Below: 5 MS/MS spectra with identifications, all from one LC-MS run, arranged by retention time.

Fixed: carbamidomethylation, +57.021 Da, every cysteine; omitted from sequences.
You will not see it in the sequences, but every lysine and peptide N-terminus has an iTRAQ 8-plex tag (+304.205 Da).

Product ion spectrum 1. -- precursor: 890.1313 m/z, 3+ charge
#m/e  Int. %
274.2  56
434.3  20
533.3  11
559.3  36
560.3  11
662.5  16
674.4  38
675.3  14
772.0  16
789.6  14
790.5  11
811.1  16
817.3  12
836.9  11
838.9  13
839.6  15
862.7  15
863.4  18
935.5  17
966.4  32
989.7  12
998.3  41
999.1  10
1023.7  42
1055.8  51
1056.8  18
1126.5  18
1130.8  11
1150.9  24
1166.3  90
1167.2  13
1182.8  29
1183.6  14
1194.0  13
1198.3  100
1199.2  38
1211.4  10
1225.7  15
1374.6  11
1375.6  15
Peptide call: EVEM[+15.9949]GPFKHTVDDGLDVR [99%]
Peak identities: 274.2 -> y(2); 434.3 -> b(1); 533.3 -> b(2); 559.3 -> y(5); 560.3 -> y(5)+i; 674.4 -> y(6); 675.3 -> y(6)+i; 772.0 -> b(8)(2+); 935.5 -> a(6); 998.3 -> b(12)(2+); 1055.8 -> b(13)(2+); 1126.5 -> y(10); 1198.3 -> b(16)(2+)

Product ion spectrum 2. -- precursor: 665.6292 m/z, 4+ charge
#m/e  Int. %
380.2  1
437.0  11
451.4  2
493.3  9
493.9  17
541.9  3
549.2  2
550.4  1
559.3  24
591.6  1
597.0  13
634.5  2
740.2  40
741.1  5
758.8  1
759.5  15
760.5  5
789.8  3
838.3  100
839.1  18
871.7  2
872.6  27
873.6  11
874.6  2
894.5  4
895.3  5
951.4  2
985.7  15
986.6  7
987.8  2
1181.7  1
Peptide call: EDPLIIPVPASENPFREK [90%]
Peak identities: 437.0 -> b(5)(2+); 451.4 -> y(1); 541.9 -> b(7)(2+); 559.3 -> y(12)(3+); 597.0 -> y(13)(3+); 740.2 -> y(10)(2+); 759.5 -> b(4); 760.5 -> b(4)+i; 789.8 -> y(11)(2+); 838.3 -> y(12)(2+); 872.6 -> b(5); 873.6 -> b(5)+i; 894.5 -> y(13)(2+); 985.7 -> b(6); 986.6 -> b(6)+i

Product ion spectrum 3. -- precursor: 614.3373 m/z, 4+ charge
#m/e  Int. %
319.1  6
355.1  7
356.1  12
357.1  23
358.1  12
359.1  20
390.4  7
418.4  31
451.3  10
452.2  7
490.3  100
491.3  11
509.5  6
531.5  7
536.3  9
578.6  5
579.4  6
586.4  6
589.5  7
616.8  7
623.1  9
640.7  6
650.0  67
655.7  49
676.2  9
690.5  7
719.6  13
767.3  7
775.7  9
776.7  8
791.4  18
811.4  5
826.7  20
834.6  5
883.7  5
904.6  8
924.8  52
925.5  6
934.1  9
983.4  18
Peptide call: DQGGELLSLRYDLTVPFAR [99%]
Peak identities: 451.3 -> y(11)(3+); 490.3 -> y(4); 491.3 -> y(4)+i; 531.5 -> b(2)-NH3; 589.5 -> y(5); 676.2 -> y(11)(2+); 690.5 -> y(6); 719.6 -> y(12)(2+); 791.4 -> b(5); 826.7 -> b(12)(2+); 904.6 -> b(6); 925.5 -> y(16)(2+); 983.4 -> b(15)(2+)

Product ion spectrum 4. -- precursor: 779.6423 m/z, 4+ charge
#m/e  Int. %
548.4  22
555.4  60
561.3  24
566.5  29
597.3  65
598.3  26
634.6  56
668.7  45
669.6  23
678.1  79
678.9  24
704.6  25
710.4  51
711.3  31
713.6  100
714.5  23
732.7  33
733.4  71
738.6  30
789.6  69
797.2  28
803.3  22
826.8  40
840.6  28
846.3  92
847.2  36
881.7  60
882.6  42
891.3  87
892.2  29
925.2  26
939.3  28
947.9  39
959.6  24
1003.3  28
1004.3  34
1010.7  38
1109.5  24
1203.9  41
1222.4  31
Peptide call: GAGTDENCLIEILASRTNGEIFQM[+15.9949]R [90%]
Peak identities: 597.3 -> y(4); 598.3 -> y(4)+i; 678.1 -> y(11)(2+); 710.4 -> y(5); 711.3 -> y(5)+i; 713.6 -> y(12)(2+); 789.6 -> b(12)(2+); 826.8 -> y(14)(2+); 846.3 -> b(13)(2+); 881.7 -> b(14)(2+); 891.3 -> y(15)(2+); 925.2 -> b(15)(2+); 947.9 -> y(16)(2+); 1003.3 -> b(16)(2+); 1004.3 -> y(17)(2+); 1010.7 -> y(8); 1109.5 -> b(8); 1203.9 -> b(20)(2+); 1222.4 -> b(9)

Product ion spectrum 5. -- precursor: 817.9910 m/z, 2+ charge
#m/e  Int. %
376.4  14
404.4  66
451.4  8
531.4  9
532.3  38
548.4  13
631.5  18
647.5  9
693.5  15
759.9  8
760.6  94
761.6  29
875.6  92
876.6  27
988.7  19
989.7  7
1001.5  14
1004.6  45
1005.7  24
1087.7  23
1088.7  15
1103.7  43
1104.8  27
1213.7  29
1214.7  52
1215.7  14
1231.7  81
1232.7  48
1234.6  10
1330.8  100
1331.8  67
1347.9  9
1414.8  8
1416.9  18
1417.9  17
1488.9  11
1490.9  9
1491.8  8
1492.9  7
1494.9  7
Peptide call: VQVEDIVFLIR [99%]
Peak identities: 376.4 -> a(1); 404.4 -> b(1); 531.4 -> y(4)-NH3; 532.3 -> b(2); 548.4 -> y(4); 631.5 -> b(3); 647.5 -> y(5); 760.6 -> y(6); 761.6 -> y(6)+i; 875.6 -> y(7); 876.6 -> y(7)+i; 988.7 -> b(6); 989.7 -> b(6)+i; 1004.6 -> y(8); 1005.7 -> y(8)+i; 1087.7 -> b(7); 1088.7 -> b(7)+i; 1103.7 -> y(9); 1104.8 -> y(9)+i; 1213.7 -> y(10)-H2O; 1231.7 -> y(10); 1232.7 -> y(10)+i; 1234.6 -> b(8); 1330.8 -> b(9)-NH3; 1331.8 -> b(9)-NH3+i; 1347.9 -> b(9)

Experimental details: The analysed material came from Rattus rattus. Recorded for this sample: material: INS-1E insulinoma cells; strain: INS-1E. Proteolytic enzyme: trypsin. Instrument and fragmentation method: LTQ Orbitrap Velos, CID. Expect fragment mass errors of up to 0.5 m/z.